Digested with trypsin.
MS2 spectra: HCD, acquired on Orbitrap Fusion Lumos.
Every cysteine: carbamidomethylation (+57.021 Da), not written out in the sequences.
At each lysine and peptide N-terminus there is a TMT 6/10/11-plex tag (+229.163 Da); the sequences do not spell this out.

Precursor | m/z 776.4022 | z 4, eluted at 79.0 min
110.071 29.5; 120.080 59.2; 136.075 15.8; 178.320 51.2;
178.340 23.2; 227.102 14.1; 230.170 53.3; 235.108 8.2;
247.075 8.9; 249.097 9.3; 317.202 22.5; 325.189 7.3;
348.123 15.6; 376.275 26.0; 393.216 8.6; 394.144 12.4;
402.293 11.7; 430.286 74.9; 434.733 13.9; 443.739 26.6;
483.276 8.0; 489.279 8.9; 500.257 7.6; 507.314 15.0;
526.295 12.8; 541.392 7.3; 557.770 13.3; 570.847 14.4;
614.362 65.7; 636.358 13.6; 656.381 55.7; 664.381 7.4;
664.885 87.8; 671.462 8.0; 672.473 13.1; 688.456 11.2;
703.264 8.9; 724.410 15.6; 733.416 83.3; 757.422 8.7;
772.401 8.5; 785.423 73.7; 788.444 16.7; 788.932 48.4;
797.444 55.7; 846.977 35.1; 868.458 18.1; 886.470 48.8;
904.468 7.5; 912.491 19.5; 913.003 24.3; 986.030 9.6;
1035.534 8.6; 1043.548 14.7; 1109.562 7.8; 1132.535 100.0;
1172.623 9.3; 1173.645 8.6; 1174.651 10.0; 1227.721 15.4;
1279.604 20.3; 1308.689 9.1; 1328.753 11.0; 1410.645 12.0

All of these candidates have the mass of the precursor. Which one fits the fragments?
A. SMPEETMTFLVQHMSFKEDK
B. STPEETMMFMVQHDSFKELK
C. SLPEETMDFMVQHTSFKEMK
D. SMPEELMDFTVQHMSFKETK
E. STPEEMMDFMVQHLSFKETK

Option C. Matched b and y fragment ions: 2 for A, 2 for B, 23 for C, 9 for D and 2 for E.

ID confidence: 99%
What each peak is:
| m/z | ion |
|---|---|
| 376.275 | y1 |
| 507.314 | y2 |
| 636.358 | y3 |
| 570.847 | y5++ |
| 1227.721 | y6 |
| 614.362 | y6++ |
| 1328.753 | y7 |
| 664.885 | y7++ |
| 733.416 | y8++ |
| 489.279 | y8+++ |
| 797.444 | y9++ |
| 846.977 | y10++ |
| 912.491 | y11++ |
| 986.030 | y12++ |
| 1043.548 | y13++ |
| 317.202 | b1 |
| 430.286 | b2 |
| 656.381 | b4 |
| 785.423 | b5 |
| 886.470 | b6 |
| 1132.535 | b8 |
| 1279.604 | b9 |
| 1410.645 | b10 |
| 724.410 | y8-H2O++ |
| 788.444 | y9-H2O++ |
| 788.932 | y9-NH3++ |
| 868.458 | b6-H2O |
| 402.293 | a2 |
| 227.102 | int. PE |
| 235.108 | int. SF |
| 247.075 | int. MD |
| 348.123 | int. TMD |
| 394.144 | int. MDF |
| 703.264 | int. PEETMD |
| 110.071 | Imm-H |
| 120.080 | Imm-F |
| 230.170 | intact tag |